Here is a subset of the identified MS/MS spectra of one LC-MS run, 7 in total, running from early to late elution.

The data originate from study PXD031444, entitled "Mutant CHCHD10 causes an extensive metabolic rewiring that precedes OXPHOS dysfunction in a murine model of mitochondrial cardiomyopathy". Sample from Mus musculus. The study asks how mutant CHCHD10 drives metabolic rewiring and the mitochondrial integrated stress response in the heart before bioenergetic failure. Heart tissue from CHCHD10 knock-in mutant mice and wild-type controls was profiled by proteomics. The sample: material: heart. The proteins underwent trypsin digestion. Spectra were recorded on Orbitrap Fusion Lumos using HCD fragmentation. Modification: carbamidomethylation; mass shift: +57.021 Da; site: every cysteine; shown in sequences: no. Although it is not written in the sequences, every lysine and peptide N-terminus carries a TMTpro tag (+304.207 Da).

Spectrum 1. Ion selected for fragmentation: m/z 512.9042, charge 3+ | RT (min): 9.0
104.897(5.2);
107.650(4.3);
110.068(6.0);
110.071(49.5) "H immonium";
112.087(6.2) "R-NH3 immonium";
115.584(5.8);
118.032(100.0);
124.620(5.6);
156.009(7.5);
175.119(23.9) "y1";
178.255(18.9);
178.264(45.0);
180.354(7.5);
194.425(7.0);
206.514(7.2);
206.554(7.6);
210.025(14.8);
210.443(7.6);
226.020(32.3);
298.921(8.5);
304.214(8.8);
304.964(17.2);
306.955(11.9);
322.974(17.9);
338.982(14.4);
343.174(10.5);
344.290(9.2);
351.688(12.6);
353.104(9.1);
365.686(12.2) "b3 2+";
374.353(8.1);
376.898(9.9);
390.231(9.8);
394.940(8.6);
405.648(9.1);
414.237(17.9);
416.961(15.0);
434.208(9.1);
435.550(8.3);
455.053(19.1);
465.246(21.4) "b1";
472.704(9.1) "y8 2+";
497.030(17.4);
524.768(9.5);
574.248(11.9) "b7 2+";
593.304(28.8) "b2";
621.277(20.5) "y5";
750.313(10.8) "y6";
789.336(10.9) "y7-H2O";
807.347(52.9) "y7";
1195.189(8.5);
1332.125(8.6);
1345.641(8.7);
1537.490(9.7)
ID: CQHGECANTR 99%

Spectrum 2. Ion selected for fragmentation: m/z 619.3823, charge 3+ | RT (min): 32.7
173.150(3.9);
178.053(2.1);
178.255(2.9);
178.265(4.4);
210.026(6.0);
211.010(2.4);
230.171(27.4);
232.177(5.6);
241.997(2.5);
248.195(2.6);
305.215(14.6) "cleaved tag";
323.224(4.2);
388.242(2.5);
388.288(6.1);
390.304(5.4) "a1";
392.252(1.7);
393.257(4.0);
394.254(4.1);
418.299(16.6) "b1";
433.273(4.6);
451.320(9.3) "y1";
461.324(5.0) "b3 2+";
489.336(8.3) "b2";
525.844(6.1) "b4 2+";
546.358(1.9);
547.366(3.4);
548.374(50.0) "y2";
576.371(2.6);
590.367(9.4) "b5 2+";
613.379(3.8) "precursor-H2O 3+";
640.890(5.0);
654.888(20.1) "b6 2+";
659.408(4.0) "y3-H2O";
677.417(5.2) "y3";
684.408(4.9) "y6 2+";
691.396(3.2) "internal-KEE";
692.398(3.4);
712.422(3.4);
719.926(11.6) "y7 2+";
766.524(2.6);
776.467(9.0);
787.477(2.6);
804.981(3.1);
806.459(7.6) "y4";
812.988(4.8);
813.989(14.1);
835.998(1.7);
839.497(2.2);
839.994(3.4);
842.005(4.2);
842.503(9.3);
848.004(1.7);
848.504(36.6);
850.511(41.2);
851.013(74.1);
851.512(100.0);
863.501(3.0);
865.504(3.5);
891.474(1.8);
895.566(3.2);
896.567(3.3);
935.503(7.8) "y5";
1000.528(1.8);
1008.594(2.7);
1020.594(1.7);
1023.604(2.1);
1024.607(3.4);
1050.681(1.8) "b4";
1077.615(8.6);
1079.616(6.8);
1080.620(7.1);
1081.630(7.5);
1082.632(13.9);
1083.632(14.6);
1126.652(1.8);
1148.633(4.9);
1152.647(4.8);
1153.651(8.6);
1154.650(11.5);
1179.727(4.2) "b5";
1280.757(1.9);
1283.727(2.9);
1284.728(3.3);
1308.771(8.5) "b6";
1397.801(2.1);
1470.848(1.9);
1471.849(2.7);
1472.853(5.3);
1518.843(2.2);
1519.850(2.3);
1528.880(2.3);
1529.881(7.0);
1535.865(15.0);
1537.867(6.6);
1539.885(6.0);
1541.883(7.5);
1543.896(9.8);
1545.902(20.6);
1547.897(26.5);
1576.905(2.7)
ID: LAKEEEPK 99%

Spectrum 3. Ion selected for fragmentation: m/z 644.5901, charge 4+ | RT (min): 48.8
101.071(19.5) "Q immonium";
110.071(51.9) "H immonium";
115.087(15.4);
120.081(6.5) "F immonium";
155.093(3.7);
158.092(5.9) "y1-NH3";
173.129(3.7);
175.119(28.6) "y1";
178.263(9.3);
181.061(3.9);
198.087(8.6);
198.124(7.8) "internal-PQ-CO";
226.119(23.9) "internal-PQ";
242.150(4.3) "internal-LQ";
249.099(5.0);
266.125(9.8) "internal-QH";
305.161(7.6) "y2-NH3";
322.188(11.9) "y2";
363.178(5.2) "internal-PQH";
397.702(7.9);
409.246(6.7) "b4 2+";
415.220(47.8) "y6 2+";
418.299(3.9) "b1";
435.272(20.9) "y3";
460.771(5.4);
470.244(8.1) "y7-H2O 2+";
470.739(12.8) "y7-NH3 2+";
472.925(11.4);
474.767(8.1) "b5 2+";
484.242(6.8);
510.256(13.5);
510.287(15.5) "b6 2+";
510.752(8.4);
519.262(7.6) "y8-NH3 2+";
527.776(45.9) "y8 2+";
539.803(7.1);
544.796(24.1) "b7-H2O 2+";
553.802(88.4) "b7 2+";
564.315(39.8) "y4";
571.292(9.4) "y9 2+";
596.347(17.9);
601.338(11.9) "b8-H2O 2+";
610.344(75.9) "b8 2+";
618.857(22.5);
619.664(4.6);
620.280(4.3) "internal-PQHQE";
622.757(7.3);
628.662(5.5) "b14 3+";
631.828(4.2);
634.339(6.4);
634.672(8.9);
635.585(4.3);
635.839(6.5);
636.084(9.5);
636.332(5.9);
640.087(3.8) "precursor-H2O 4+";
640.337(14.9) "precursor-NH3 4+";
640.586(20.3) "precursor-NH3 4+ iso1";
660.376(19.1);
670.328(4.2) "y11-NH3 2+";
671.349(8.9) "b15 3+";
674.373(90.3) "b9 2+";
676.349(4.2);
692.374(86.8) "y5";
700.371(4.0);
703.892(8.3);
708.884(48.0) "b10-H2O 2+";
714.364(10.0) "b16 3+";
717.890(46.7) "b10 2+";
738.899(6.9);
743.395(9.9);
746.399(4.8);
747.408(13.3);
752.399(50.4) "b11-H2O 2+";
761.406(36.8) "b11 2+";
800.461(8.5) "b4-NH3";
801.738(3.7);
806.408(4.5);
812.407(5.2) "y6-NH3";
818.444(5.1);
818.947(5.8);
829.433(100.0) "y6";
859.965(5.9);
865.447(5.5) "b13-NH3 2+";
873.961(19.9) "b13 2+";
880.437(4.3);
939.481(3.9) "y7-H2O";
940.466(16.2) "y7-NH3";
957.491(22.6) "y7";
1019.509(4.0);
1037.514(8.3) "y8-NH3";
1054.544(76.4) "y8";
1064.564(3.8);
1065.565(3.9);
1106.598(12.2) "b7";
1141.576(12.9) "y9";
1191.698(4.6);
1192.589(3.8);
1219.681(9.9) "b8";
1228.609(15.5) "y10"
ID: IRENMASLQSSPQHQELFR 99%

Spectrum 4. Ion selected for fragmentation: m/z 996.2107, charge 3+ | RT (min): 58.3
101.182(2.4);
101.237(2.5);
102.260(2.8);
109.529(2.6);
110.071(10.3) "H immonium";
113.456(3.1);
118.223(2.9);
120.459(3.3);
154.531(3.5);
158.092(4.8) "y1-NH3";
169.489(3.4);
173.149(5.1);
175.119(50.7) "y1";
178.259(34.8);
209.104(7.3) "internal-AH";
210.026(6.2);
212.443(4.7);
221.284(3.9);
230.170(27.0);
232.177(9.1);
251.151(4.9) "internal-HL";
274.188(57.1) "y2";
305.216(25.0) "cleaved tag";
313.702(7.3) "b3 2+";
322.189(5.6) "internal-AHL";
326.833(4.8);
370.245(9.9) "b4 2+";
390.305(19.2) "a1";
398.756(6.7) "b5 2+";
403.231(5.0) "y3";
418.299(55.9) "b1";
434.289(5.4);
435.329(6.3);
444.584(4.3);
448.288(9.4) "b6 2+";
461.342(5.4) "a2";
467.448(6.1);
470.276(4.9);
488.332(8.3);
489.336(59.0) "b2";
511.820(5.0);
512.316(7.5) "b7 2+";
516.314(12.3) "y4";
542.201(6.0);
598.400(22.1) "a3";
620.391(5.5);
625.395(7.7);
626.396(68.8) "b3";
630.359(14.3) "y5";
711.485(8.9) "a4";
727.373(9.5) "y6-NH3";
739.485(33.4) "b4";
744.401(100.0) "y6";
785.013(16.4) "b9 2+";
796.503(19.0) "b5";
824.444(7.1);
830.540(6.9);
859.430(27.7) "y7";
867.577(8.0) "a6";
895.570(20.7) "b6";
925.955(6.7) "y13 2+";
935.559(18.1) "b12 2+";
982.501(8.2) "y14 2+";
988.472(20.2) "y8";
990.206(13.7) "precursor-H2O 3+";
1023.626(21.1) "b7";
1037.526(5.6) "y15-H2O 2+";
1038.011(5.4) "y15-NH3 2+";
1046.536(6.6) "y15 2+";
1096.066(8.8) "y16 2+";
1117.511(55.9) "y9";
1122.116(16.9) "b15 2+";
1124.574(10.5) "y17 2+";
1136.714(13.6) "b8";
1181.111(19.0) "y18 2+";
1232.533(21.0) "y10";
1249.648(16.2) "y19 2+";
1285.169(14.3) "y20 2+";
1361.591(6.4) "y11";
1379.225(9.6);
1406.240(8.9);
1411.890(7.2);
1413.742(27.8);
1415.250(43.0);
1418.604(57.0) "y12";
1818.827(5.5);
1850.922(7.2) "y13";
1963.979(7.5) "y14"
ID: LAHLGVQIKGEDEEDNNLEVR 99%

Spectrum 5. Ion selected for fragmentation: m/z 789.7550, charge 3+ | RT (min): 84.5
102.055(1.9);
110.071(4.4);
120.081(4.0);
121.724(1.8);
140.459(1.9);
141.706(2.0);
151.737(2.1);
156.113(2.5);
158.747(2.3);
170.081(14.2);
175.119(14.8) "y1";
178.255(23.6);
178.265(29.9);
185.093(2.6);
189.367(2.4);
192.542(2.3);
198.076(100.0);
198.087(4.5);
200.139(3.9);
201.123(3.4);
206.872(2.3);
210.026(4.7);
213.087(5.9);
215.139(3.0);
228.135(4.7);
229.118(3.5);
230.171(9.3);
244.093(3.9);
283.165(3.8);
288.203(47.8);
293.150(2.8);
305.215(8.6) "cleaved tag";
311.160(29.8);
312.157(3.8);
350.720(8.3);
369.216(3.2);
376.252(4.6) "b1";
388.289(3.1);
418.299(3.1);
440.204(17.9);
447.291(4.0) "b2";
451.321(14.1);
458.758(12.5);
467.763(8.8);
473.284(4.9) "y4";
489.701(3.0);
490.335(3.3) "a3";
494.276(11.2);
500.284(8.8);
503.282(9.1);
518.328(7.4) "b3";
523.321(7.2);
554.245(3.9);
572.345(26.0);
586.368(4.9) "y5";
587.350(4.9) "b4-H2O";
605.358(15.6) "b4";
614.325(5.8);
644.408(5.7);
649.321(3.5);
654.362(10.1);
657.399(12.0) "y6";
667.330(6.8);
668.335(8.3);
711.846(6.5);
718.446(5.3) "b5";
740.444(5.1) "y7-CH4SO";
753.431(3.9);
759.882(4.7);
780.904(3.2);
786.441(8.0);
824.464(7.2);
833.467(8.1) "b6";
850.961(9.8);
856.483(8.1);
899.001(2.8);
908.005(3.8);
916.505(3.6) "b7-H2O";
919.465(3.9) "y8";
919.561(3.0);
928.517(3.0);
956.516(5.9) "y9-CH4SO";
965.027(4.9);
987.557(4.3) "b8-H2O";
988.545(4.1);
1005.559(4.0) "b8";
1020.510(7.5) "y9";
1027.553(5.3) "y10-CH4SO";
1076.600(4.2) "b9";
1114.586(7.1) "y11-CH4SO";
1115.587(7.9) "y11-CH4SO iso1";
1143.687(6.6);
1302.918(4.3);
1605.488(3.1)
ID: AAASLDTAALSATDM(ox)ALALNR 99%

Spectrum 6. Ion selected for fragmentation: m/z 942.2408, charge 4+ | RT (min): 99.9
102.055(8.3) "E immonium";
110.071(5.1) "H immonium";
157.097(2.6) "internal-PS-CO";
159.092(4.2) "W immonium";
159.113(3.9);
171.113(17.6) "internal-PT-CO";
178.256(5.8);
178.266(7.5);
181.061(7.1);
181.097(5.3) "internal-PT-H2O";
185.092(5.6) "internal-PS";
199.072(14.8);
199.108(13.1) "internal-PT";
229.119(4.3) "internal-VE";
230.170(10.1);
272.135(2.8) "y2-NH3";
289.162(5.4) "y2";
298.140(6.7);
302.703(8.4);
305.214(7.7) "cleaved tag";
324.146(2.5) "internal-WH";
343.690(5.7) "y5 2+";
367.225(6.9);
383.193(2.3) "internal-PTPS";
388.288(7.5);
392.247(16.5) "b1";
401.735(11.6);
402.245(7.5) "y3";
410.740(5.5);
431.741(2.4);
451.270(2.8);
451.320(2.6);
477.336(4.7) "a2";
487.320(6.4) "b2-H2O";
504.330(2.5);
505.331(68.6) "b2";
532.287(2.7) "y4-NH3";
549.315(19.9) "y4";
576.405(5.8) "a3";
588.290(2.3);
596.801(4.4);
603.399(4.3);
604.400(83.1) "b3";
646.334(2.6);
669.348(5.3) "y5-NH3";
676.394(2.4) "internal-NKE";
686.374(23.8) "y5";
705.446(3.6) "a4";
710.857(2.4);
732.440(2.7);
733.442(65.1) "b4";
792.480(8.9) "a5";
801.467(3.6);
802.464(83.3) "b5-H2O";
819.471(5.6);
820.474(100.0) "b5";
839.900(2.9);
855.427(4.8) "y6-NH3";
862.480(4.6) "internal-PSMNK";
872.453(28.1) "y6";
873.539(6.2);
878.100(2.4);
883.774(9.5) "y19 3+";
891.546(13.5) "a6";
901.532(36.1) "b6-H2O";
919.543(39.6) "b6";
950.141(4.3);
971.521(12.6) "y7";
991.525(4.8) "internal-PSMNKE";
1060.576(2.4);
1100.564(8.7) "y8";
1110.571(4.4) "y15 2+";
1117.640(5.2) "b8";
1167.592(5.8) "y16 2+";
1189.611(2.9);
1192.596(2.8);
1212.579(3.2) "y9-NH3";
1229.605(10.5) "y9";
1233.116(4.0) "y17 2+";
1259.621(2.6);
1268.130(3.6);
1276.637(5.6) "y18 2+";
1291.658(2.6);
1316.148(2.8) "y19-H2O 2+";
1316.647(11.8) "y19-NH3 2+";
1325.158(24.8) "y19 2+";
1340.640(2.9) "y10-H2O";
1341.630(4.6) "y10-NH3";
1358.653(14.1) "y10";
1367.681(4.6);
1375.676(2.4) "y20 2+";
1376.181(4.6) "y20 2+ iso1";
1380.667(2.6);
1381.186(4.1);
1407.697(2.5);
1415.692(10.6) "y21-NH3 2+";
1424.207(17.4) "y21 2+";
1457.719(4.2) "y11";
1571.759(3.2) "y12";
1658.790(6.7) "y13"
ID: SLVESVPTPSMNKESNVEEEVWHFLRN 99%

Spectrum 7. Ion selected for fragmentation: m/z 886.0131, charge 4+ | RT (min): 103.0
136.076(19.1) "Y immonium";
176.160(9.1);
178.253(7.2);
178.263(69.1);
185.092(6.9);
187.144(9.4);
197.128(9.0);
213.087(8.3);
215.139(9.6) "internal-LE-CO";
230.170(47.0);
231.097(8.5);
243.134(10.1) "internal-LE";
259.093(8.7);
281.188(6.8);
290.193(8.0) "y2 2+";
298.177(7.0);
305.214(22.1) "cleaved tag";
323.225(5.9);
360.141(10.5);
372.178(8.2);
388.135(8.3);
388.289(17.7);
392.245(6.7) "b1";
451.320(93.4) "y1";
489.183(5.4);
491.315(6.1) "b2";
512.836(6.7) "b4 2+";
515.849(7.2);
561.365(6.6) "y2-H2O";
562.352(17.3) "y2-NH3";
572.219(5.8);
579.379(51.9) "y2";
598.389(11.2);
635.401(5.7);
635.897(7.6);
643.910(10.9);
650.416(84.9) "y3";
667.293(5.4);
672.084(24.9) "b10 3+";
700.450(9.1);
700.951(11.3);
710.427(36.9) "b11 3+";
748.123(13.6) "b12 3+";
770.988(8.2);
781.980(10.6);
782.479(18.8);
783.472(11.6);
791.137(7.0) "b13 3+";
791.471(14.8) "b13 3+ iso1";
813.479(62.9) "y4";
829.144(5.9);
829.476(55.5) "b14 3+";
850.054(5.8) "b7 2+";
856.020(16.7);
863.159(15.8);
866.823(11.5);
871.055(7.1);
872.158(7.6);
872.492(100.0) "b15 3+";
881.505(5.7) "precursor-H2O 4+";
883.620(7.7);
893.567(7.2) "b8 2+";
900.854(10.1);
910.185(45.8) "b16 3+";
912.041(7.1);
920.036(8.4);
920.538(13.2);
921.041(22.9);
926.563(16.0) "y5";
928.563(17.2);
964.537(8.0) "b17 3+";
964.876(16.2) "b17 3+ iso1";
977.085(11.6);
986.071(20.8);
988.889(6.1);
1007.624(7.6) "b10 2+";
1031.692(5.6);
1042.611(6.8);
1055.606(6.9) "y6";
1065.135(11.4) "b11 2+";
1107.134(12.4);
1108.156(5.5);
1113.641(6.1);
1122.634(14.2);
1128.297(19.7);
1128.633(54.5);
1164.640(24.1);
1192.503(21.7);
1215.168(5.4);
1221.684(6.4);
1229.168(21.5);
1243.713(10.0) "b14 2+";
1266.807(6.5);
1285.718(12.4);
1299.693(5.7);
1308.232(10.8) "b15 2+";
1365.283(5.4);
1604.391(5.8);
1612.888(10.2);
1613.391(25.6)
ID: SVTKLEKSIDDLEDELYAQK 99%